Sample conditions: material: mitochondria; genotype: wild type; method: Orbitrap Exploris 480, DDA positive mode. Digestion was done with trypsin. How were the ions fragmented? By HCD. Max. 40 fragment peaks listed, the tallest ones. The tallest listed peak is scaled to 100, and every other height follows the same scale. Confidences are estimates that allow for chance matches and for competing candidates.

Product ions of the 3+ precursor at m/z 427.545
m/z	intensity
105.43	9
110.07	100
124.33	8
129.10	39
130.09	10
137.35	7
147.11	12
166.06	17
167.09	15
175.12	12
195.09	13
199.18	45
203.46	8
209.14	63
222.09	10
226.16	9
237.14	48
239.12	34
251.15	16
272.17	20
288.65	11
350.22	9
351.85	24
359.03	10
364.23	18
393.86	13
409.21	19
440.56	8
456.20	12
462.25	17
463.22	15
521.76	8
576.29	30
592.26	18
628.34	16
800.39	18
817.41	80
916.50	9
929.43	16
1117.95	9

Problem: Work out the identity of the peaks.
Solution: 175.12 [y1 +R] | 462.25 [y3 +WT] | 576.29 [y4 +N] | 288.65 [y4(2+)] | 800.39 [y6 +SH] | 929.43 [y7 +E] | 521.76 [y8(2+) +I] | 393.86 [y9(3+) +H] | 239.12 [b2 +TH] | 110.07 [immonium H]

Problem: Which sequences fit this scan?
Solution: THIESHNWTR
Posterior probability: 0.99
Other possibilities: n/a